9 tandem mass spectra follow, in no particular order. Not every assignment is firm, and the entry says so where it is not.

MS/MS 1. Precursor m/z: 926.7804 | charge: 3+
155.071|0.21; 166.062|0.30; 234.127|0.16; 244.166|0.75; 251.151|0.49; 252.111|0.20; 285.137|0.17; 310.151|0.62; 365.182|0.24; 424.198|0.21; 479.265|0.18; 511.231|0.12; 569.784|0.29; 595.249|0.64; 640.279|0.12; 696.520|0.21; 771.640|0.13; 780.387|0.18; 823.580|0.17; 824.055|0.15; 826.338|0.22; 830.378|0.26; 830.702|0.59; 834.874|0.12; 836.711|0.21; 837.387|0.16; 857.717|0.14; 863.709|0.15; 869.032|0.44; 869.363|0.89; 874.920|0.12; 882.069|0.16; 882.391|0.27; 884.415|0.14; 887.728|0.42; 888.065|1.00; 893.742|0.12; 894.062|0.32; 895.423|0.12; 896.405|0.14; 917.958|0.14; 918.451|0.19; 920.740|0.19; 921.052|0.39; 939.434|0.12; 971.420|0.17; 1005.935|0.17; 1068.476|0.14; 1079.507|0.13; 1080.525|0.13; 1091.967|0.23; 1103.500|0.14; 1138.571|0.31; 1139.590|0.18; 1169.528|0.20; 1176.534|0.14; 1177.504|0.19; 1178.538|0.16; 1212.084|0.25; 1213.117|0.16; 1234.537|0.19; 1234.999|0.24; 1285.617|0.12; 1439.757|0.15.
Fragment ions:
244.166	y2+ +PK
1138.571	y10+
569.784	y10++
251.151	b2+ +IH
1079.507	b10+
917.958	b16++
1178.538	y20-H2O++
918.451	b16++ isotope
Suggested sequence: IHPGDAMDKNLYD(+57.02)LPPEEEAEIPK, probability 10%; IHPGDAMDK(+57.02)NLYDLPPEEEAEIPK, probability 10%; IHPGDAM(+57.02)DKNLYDLPPEEEAEIPK, probability 5%
Observed mass: 2777.319 Da

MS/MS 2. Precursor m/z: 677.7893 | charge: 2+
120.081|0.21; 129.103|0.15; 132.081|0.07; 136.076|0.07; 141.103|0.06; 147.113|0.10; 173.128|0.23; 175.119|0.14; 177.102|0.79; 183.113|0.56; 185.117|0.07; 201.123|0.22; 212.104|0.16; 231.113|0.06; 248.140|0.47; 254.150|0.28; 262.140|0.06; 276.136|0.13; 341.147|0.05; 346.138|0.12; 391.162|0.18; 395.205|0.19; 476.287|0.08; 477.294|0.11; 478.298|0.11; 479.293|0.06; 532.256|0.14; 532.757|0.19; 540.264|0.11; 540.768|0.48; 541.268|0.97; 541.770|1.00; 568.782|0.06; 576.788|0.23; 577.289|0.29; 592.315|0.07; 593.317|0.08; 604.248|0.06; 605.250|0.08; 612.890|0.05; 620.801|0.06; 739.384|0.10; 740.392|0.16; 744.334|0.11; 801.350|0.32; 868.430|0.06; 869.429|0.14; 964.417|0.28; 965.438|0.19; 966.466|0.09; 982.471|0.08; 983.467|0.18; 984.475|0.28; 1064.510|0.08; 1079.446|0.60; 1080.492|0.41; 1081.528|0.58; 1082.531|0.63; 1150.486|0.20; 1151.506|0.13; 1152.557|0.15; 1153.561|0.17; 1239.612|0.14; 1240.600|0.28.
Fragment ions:
175.119	y1+ +R
395.205	y3+ +YG
744.334	y6+ +SFD
801.350	y7+ +G
964.417	y8+ +Y
1079.446	y9+ +D
1150.486	y10+ +A
276.136	b2+ +(+57.02)-FA
391.162	b3+ +D
177.102	a1+
248.140	a2+
120.081	F immonium
136.076	Y immonium
Suggested sequence: (+57.02)-FADYGSFDYGR, probability 65%
Observed mass: 1353.564 Da

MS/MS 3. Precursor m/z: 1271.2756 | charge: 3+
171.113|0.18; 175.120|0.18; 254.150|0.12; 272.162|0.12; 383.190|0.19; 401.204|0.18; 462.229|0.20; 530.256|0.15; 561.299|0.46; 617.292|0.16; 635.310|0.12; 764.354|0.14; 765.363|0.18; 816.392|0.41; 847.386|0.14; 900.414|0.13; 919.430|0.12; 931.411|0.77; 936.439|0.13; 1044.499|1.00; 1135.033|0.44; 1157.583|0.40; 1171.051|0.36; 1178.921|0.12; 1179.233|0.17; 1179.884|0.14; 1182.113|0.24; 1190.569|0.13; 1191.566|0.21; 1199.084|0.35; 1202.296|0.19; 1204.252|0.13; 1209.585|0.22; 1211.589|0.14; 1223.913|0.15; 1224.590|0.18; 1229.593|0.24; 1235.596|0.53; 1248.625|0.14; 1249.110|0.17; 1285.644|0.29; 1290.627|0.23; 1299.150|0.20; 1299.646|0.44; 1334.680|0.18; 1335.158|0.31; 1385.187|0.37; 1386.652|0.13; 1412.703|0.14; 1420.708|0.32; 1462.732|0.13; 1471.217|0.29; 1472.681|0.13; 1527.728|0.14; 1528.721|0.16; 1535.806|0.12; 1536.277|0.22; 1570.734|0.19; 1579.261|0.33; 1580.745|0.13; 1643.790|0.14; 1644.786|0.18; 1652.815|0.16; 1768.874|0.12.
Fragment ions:
175.120	y1+ +R
462.229	y4+ +SAE
561.299	y5+ +V
171.113	b2+ +VA
272.162	b3+ +T
401.204	b4+ +E
635.310	b6+ +FS
764.354	b7+ +E
936.439	b9+ +TA
1209.585	b12+ +TAT
254.150	b3-H2O+
383.190	b4-H2O+
530.256	b5-H2O+
617.292	b6-H2O+
847.386	b8-H2O+
1191.566	b12-H2O+
1290.627	b13-H2O+
765.363	b7+ isotope
Suggested sequence: VATEFSETATATVKQANEIQDNEQILDMGDVSAER selected as M+1, probability 80%
Observed mass: 3810.805 Da (M+1 peak)

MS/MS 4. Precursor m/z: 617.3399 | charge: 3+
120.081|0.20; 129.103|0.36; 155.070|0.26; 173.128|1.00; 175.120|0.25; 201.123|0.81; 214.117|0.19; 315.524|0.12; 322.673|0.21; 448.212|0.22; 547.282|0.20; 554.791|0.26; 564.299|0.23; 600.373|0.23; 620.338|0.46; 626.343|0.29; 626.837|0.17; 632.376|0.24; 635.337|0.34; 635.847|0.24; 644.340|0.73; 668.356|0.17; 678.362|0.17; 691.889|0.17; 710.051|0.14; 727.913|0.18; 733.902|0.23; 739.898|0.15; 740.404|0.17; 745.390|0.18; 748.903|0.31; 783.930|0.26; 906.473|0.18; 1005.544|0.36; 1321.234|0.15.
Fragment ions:
175.120	y1+ +R
448.212	y4+ +SAD
547.282	y5+ +V
644.340	y6+ +P
322.673	y6++
745.390	y7+ +T
739.898	y14++
678.362	b6+
906.473	b8+ +ID
1005.544	b9+ +V
740.404	y14++ isotope
Suggested sequence: LQELHGIDVVTPVSADR selected as M+1, probability 90%
Molecular formula: C80H133N23O27; Monoisotopic mass: 1847.9741 Da; Explained intensity: 28%; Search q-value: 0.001; Observed mass: 1848.998 Da (M+1 peak); Order not shown by the fragments: L1-E3, L4-G6, I7-D8, S14-D16

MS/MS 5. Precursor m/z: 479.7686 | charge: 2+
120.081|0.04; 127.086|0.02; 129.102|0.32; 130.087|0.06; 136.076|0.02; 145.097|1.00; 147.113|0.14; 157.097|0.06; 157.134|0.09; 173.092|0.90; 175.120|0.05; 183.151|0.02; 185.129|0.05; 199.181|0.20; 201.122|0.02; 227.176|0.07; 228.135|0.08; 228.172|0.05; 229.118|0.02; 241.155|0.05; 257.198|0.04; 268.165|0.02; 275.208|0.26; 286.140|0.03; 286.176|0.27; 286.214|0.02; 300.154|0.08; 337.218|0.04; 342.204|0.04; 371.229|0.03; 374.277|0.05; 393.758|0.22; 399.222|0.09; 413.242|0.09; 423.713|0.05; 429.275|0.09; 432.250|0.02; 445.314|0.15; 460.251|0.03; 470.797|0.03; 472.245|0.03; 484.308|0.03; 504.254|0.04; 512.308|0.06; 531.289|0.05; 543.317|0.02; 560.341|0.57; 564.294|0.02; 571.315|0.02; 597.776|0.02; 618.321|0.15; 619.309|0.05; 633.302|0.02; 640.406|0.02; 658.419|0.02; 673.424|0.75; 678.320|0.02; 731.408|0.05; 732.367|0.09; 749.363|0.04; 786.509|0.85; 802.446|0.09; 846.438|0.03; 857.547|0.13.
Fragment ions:
175.120	y1+ +R
460.251	y4+ +GVQ(+0.98)
531.289	y5+ +A
618.321	y6+ +S
731.408	y7+ +L
802.446	y8+ +A
157.097	b2+ +GV
228.135	b3+ +A
129.102	a2+
Suggested sequence: GVALSAGVQ(+0.98)R, probability 80%
Observed mass: 957.523 Da

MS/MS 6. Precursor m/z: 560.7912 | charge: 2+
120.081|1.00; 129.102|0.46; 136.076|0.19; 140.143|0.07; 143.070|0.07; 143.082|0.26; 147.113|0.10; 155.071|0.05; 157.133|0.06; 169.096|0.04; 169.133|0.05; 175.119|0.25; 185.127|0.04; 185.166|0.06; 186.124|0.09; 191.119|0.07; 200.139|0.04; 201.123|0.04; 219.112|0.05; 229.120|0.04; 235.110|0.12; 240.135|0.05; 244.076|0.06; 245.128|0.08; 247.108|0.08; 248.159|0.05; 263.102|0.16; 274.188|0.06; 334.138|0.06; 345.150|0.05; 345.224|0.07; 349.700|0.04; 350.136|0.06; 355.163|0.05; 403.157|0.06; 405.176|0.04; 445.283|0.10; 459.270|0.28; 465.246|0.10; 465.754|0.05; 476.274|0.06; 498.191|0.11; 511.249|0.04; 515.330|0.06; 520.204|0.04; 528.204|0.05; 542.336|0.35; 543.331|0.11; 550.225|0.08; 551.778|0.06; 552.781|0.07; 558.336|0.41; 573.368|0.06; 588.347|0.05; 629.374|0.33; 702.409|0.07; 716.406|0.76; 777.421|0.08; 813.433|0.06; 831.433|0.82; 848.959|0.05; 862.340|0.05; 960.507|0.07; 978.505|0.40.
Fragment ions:
175.119	y1+ +R
274.188	y2+ +V
345.224	y3+ +A
459.270	y4+ +N
558.336	y5+ +V
629.374	y6+ +A
716.406	y7+ +S
831.433	y8+ +N(+0.98)
978.505	y9+ +F
143.082	b2+ +AA
405.176	b4+ +FN(+0.98)
349.700	y7-H2O++
813.433	y8-H2O+
191.119	internal AF-CO
219.112	internal AF
235.110	internal FN(+0.98)-CO
263.102	internal FN(+0.98)
334.138	internal AFN(+0.98)
350.136	internal FN(+0.98)S
120.081	F immonium
Suggested sequence: AAFN(+0.98)SAVNAVR, probability 99%
Molecular formula: C48H77N15O16; Monoisotopic mass: 1119.5673 Da; Explained intensity: 59%; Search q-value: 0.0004; Observed mass: 1119.568 Da; Order not shown by the fragments: none

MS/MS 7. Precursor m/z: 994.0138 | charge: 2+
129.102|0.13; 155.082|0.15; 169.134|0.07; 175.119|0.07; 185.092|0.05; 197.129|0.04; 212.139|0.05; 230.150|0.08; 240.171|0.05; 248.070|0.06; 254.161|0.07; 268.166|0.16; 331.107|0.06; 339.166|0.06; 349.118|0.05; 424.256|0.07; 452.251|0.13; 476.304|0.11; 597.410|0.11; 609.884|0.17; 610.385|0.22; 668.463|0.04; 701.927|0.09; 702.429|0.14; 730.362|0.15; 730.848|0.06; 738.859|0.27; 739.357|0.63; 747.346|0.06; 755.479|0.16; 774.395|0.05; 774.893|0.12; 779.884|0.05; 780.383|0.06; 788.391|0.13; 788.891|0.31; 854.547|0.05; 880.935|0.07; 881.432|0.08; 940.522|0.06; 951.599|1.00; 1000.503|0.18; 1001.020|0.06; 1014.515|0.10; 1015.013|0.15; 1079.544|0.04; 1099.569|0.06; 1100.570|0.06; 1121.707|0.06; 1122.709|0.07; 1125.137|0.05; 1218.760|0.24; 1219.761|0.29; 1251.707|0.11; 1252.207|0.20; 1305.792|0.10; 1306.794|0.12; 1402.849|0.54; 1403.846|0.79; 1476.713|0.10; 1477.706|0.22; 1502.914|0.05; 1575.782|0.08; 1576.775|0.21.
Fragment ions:
175.119	y1+ +R
940.522	y8+
780.383	y13++
Suggested sequence: ALLEFDQQTPALQNEIR selected as M+1, probability 25%; ALLEFDQQ(+0.98)TPALQNEIR, probability 5%; ALLEFDQ(+0.98)QTPALQNEIR, probability 5%
Observed mass: 1986.013 Da (M+1 peak)

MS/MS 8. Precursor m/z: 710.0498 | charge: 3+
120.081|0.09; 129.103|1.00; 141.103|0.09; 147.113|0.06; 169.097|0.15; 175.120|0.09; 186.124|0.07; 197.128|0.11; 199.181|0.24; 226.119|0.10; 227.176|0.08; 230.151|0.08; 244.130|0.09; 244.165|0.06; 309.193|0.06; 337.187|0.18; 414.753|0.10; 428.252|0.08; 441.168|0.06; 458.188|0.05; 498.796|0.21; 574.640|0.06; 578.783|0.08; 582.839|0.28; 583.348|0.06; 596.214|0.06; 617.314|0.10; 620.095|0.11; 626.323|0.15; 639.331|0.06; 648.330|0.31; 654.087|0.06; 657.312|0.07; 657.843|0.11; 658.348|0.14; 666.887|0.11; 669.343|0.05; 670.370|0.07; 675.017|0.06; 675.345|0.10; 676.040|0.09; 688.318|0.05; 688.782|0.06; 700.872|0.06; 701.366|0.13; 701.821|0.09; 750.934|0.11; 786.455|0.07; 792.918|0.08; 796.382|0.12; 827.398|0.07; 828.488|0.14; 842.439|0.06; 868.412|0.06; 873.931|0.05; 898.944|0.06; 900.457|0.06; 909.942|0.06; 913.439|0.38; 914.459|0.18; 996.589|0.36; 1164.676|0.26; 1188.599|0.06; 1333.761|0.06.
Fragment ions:
175.120	y1+ +R
828.488	y7+
414.753	y7++
996.589	y9+ +PA
498.796	y9++
1164.676	y11+ +PA
582.839	y11++
666.887	y13++ +PA
750.934	y15++ +PA
786.455	y16++ +A
458.188	b4+
796.382	b8+
441.168	b4-NH3+
337.187	internal APAP
Suggested sequence: QDDVVAPAPAPAPAPVVETKR, probability 90%
Molecular formula: C94H154N26O30; Monoisotopic mass: 2127.1324 Da; Explained intensity: 27%; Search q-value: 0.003; Observed mass: 2127.128 Da; Order not shown by the fragments: Q1-V4, P7-A8, P9-A10, P11-A12, P13-A14, P15-K20

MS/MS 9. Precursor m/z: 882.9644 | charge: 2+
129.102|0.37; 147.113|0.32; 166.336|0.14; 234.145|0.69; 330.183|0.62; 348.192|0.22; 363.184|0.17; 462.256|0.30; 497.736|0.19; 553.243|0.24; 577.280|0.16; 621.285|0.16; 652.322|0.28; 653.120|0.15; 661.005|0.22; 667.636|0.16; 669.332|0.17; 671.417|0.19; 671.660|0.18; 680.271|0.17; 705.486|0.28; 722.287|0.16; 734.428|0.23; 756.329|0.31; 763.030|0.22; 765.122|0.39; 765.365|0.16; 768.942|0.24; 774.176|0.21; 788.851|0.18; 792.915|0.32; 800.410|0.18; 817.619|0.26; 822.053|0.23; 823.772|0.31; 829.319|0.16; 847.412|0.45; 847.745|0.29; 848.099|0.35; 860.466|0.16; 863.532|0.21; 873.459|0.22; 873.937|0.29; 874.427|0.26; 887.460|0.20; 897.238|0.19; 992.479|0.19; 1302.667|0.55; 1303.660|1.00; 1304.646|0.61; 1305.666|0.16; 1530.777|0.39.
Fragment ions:
147.113	y1+ +K
234.145	y2+ +S
363.184	y3+ +E
462.256	y4+ +V
577.280	y5+ +D
1303.660	y12+
652.322	y12++
348.192	b3+ +FTV
1302.667	b12+
1530.777	b14+ +VE
129.102	y1-H2O+
330.183	b3-H2O+
800.410	b15-H2O++
873.459	precursor-H2O++
873.937	precursor-NH3++
Suggested sequence: FTVIPGRDTTVDVESK selected as M+1, probability 90%
Molecular formula: C77H126N20O27; Monoisotopic mass: 1762.9101 Da; Explained intensity: 40%; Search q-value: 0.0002; Observed mass: 1763.914 Da (M+1 peak); Order not shown by the fragments: F1-V3, P5-V11

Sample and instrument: Digestion was done with trypsin. Measured on LTQ Orbitrap Elite (HCD).